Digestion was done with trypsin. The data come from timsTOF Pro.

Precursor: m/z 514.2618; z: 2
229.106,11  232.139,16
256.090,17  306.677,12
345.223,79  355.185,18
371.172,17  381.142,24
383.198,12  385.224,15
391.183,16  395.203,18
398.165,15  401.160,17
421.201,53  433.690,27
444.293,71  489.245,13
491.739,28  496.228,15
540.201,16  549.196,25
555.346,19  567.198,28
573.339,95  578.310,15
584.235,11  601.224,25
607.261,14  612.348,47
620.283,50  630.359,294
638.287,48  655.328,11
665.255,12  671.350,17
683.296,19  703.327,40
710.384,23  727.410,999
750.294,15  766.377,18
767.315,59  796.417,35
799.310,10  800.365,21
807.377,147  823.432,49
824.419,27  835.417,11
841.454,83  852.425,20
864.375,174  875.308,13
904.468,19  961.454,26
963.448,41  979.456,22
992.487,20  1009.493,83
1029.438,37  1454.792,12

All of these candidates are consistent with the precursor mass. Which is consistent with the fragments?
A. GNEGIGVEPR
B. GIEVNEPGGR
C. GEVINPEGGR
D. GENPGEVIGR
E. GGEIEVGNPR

D

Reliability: high
Marked peaks: 232.139 y(2)+; 345.223 y(3)+; 444.293 y(4)+; 573.339 y(5)+; 630.359 y(6)+; 727.410 y(7)+; 841.454 y(8)+; 398.165 b(4)+; 584.235 b(6)+; 683.296 b(7)+; 612.348 y(6)-H2O+; 306.677 y(6)-H2O++; 710.384 y(7)-NH3+; 823.432 y(8)-H2O+; 824.419 y(8)-NH3+; 381.142 b(4)-NH3+; 567.198 b(6)-NH3+